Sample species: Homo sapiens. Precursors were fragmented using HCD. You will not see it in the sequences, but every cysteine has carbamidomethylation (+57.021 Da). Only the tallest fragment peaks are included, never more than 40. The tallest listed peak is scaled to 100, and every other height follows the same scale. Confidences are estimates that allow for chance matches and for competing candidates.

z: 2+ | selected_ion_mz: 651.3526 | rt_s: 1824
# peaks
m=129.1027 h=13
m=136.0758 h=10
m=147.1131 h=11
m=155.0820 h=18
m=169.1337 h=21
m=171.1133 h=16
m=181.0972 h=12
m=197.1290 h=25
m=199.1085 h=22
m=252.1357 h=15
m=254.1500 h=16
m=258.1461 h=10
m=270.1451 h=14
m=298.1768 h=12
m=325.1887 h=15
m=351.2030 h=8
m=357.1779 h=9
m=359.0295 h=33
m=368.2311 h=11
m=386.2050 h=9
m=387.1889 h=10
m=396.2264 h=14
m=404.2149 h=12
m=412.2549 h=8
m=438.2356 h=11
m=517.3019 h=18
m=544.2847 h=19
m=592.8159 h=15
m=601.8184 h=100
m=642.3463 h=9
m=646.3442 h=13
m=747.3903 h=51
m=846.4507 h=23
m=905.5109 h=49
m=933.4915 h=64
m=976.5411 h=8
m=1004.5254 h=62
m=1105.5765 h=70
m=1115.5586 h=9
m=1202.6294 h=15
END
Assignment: VPTASVTEIQEK - very strong
Mods: none
Molecular formula: C56H96N14O21
Monoisotopic mass: 1300.6874 Da
Mass error: +2.5 ppm
Matched intensity: 78%
Backbone bonds with an ion: 10 of 11
Protein's organism: Homo sapiens
Neutral mass: 1300.691 Da
What each peak is: y11++ 601.8184, y10+ 1105.5765, y8+ 933.4915, y9+ 1004.5254, y6+ 747.3903, b2+ 197.1290, y7+ 846.4507, internal PT 199.1085, a2+ 169.1337, y10-H2O++ 544.2847, y4+ 517.3019, internal PT-CO 171.1133, y11-H2O++ 592.8159, internal PTA-H2O 252.1357, y11+ 1202.6294, internal PTA 270.1451, y1-H2O+ 129.1027, y5+ 646.3442, b3+ 298.1768, internal PT-H2O 181.0972, y3+ 404.2149, b5-H2O+ 438.2356, y1+ 147.1131, y2-H2O+ 258.1461, y3-NH3+ 387.1889, internal PTAS 357.1779, y3-H2O+ 386.2050, precursor-H2O++ 642.3463, b4-H2O+ 351.2030